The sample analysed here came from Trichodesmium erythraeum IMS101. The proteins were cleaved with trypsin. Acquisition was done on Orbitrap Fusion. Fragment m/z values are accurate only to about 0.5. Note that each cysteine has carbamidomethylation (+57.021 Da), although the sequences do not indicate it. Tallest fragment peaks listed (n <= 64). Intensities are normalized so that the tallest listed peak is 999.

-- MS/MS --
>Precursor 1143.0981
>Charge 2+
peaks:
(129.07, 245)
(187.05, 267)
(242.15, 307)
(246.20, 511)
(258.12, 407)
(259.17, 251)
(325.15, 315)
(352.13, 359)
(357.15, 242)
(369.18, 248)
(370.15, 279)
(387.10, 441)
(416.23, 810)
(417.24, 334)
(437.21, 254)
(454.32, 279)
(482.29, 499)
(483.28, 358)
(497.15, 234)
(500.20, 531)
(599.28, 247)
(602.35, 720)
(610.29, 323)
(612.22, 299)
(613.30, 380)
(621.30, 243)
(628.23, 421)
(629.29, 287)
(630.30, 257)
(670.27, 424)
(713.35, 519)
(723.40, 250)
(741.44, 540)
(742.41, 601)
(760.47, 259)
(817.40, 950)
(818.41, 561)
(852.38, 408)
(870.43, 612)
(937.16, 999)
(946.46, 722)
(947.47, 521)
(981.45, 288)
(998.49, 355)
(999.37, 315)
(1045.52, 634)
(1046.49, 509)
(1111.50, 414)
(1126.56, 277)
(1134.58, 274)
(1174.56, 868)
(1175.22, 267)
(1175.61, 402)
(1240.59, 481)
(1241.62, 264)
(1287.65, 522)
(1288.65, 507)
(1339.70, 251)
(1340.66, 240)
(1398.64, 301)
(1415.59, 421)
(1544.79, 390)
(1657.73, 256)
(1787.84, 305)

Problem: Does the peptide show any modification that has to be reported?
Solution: Modifications to report: none.

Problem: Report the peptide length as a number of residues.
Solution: Peptide length = 21 residues.

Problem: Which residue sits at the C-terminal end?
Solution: K = lysine.

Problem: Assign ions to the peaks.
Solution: y2 = 246.20 | y4 = 416.23 | y6 = 602.35 | y8 = 760.47 | y9 = 817.40 | y10 = 946.46 | y11 = 1045.52 | y12 = 1174.56 | y13 = 1287.65 | y14 = 1415.59 | y15 = 1544.79 | y16 = 1657.73 | b2 = 242.15 | b3 = 370.15 | b5 = 628.23 | b6 = 741.44 | b7 = 870.43 | b8 = 998.49 | b9 = 1111.50 | b10 = 1240.59 | b10++ = 621.30 | b11 = 1339.70 | y1-H2O = 129.07 | b3-H2O = 352.13 | b4-NH3 = 482.29 | b5-H2O = 610.29 | b6-H2O = 723.40 | b7-H2O = 852.38 | b8-NH3 = 981.45 | a6 = 713.35 | y9 isotope = 818.41 | y10 isotope = 947.47 | y11 isotope = 1046.49 | b10 isotope = 1241.62 | y13 isotope = 1288.65 | b11 isotope = 1340.66

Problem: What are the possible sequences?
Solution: KLQEELEQLEVEGSAGEGLVK, 99%

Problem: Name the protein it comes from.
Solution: Nucleoid-associated protein Tery_4027 (Tery_4027, Q10XH9), residues 54 to 74.